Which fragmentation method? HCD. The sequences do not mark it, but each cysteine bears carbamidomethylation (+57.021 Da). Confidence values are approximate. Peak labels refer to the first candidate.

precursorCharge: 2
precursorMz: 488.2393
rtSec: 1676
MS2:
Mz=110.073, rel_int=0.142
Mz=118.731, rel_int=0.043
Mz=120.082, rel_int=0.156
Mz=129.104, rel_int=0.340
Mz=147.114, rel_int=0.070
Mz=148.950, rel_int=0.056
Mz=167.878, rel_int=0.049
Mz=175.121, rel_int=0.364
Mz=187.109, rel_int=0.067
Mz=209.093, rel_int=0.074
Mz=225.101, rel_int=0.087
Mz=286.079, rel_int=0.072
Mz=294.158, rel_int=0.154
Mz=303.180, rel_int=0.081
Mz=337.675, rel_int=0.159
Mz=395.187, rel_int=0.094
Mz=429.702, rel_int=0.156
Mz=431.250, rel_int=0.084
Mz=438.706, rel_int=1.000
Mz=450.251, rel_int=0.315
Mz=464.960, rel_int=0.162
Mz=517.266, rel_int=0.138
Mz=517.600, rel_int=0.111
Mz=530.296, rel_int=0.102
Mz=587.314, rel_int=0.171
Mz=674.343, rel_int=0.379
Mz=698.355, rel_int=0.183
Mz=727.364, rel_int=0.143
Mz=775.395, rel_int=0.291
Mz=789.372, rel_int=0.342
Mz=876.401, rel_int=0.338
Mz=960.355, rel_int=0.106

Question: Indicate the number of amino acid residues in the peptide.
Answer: Residues: 8.

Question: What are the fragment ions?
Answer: 175.12 y1 +R; 303.18 y2 +Q; 450.25 y3 +F; 587.31 y4 +H; 294.16 y4²⁺; 674.34 y5 +S; 337.68 y5²⁺; 789.37 y6 +D; 395.19 y6²⁺; 876.40 y7 +S; 438.71 y7²⁺; 187.11 b2 +VS; 429.70 y7-H2O²⁺; 225.10 int. SH; 110.07 immonium H; 120.08 immonium F

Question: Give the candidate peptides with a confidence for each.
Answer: VSDSHFQR 0.99

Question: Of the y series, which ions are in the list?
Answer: y1, y2, y3, y4, y5, y6 and y7.

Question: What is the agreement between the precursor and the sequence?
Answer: Theoretical m/z = 488.2358, thus error = +7.2 ppm.

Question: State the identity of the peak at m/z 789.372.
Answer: m/z 789.372: y6, the last 6 residues (DSHFQR), charge 1+.

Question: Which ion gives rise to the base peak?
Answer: m/z 438.706: y7²⁺, the last 7 residues (SDSHFQR), charge 2+.